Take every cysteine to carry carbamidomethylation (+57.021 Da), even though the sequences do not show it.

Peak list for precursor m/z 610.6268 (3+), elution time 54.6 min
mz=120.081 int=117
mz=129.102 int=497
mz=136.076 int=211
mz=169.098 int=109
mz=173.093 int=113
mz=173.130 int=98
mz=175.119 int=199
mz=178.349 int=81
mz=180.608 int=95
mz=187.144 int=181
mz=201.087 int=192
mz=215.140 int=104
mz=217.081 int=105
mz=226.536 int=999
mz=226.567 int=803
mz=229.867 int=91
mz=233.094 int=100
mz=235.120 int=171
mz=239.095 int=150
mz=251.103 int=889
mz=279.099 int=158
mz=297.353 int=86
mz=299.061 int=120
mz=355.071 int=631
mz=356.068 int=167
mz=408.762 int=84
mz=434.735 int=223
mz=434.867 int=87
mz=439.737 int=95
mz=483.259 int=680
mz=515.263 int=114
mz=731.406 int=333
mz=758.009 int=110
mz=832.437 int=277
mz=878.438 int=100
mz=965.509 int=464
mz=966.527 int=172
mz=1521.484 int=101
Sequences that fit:
* DYDTLAADPHNESILR	very likely
Monoisotopic mass: 1828.8592 Da; Mass error: -0.3 ppm; Share of listed intensity explained: 34%; Bonds covered: 5 of 15; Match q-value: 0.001
Peak labels:
251.103	a2
483.259	y8 2+
965.509	y8
731.406	y6
434.735	y7 2+
136.076	imm(Y)
175.119	y1
279.099	b2

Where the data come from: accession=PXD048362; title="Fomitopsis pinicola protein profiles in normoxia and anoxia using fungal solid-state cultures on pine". Organism(s): Fomitopsis pinicola. Protease: trypsin. Which instrument? Orbitrap Exploris 480.